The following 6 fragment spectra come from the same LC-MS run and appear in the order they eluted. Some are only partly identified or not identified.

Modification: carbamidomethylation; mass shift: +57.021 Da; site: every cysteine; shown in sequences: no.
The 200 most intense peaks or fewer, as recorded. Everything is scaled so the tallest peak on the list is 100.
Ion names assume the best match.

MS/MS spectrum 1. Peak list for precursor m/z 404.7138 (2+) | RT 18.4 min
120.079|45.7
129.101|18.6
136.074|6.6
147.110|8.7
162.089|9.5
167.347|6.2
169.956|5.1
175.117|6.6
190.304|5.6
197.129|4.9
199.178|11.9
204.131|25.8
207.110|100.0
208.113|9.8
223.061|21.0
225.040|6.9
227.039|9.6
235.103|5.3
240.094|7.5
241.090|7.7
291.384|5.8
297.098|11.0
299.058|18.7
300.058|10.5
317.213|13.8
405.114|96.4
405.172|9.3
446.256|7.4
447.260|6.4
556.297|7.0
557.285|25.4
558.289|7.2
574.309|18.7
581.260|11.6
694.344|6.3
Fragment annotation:
147.11: y1 +K
204.13: y2 +G
317.21: y3 +I
446.26: y4 +E
574.31: y5 +Q
235.10: b2 +SF
129.10: y1-H2O
556.30: y5-H2O
557.29: y5-NH3
207.11: a2
405.17: internal FQE
120.08: Imm-F
208.11: a2 iso1
558.29: y5-NH3 iso1
Match: SFQEIGK
Assignment confidence: probable

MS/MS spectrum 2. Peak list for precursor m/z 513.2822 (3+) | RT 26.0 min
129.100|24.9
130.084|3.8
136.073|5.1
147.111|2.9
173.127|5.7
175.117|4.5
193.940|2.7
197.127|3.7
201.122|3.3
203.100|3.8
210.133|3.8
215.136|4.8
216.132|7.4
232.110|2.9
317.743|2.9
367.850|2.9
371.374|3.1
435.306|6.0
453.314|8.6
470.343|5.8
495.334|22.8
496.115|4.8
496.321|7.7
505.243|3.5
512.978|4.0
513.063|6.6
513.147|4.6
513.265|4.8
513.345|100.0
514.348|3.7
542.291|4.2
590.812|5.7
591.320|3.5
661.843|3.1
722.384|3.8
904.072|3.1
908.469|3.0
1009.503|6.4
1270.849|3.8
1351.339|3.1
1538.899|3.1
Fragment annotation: no assignments
Match: unidentified

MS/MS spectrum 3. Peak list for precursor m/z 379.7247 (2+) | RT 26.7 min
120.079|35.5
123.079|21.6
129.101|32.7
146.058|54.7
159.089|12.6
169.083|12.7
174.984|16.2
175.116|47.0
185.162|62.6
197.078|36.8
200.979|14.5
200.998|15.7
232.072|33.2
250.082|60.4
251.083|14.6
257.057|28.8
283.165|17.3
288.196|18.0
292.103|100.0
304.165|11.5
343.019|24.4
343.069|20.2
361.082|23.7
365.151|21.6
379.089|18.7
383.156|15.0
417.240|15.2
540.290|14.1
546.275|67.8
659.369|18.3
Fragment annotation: no assignments
Match: unidentified

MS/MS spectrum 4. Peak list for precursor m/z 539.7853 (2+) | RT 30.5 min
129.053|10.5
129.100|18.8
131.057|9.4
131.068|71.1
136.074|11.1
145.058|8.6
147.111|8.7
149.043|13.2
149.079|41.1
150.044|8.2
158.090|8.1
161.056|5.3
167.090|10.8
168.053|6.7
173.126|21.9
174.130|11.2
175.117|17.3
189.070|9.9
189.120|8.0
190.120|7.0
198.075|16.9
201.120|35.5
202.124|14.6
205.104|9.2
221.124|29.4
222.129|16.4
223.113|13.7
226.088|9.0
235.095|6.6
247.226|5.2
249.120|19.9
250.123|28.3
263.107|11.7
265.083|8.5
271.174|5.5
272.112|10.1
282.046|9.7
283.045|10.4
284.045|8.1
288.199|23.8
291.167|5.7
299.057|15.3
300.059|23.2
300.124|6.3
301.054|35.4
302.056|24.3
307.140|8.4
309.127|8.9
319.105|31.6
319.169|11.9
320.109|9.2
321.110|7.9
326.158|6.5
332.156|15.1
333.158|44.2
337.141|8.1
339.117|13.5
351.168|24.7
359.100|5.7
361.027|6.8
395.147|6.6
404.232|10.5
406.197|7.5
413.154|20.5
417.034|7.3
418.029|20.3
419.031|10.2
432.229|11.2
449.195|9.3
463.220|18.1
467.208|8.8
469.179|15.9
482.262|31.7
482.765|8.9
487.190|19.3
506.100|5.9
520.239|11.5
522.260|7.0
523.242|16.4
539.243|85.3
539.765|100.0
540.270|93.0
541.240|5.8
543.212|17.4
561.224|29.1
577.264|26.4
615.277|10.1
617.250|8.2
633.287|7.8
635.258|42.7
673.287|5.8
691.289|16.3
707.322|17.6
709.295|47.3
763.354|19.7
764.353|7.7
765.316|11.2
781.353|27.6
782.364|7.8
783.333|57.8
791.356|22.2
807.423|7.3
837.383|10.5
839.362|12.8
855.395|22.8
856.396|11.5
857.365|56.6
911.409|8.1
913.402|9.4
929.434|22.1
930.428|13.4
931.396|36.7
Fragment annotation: no assignments
Match: unknown

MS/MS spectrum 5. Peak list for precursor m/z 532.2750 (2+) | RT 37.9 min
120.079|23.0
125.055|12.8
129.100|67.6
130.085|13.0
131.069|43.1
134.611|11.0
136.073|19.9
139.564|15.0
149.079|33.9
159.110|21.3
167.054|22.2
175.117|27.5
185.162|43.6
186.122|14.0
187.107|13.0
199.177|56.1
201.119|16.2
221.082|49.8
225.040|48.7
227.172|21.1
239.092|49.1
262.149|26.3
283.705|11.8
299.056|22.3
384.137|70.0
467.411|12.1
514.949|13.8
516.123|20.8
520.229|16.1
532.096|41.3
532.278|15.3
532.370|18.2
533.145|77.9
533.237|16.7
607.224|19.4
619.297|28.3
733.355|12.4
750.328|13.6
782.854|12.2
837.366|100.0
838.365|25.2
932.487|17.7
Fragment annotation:
175.12: y1 +R
520.23: y4 +ESE
619.30: y5 +V
750.33: y6 +M
837.37: y7 +S
227.17: b2 +LL
199.18: a2
838.37: y7 iso1
Match: LLSMVESER
Assignment confidence: likely

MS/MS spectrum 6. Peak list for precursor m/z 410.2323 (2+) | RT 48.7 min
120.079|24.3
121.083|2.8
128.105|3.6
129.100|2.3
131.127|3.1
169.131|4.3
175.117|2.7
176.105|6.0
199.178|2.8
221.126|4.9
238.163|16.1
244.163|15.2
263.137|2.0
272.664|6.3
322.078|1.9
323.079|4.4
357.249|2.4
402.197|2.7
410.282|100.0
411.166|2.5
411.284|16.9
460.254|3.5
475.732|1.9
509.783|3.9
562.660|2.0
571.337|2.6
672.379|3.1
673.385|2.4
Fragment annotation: no assignments
Match: not identified

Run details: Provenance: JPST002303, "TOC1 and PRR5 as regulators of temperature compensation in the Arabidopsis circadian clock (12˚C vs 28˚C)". Sample from Arabidopsis thaliana. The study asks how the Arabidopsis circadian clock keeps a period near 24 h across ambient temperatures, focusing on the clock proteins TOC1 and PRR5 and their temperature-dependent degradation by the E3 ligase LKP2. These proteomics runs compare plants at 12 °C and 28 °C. Protease used: trypsin. Tandem mass spectra were obtained on Orbitrap Exploris 480 by means of HCD fragmentation.